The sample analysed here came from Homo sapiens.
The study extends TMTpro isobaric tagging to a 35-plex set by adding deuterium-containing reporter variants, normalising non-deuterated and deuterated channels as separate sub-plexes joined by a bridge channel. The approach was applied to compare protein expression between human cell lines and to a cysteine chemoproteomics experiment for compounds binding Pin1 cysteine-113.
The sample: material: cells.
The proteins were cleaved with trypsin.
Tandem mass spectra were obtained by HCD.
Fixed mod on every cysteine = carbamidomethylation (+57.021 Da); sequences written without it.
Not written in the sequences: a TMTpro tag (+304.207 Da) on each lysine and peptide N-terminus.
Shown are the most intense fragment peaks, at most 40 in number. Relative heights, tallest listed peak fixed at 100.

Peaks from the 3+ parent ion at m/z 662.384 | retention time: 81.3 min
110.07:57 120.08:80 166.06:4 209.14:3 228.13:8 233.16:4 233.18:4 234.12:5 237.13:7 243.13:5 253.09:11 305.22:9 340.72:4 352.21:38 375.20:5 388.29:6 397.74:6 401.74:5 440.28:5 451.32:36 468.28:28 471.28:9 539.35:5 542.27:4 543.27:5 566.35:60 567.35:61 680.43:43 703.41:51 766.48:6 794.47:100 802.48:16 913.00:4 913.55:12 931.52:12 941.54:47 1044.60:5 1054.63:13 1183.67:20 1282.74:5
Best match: YVLNFLEVHDK
Certainty: 99%
Could also be: none
Modified residues: only the fixed ones
Formula: C81[13C]14H147N17[15N]4O24
Calculated monoisotopic mass: 1984.1279 Da
Matched intensity: 93%
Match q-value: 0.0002
Source protein: Schlafen family member 5 (SLFN5, Q08AF3)
Precursor neutral mass: 1984.130 Da
Residues whose order the peaks leave open: none
What each peak is: immonium H = 110.07, immonium F = 120.08, internal VH-28 = 209.14, internal LN = 228.13, internal VH = 237.13, internal LE = 243.13, internal HD = 253.09, tag ion = 305.22, y3^2+ = 352.21, internal LNF = 375.20, y4^2+ = 401.74, a1 = 440.28, y1 = 451.32, b1 = 468.28, a2 = 539.35, y2 = 566.35, b2 = 567.35, b3 = 680.43, y3 = 703.41, a4 = 766.48, b4 = 794.47, y4 = 802.48, a5 = 913.55, y5 = 931.52, b5 = 941.54, y6 = 1044.60, b6 = 1054.63, b7 = 1183.67, b8 = 1282.74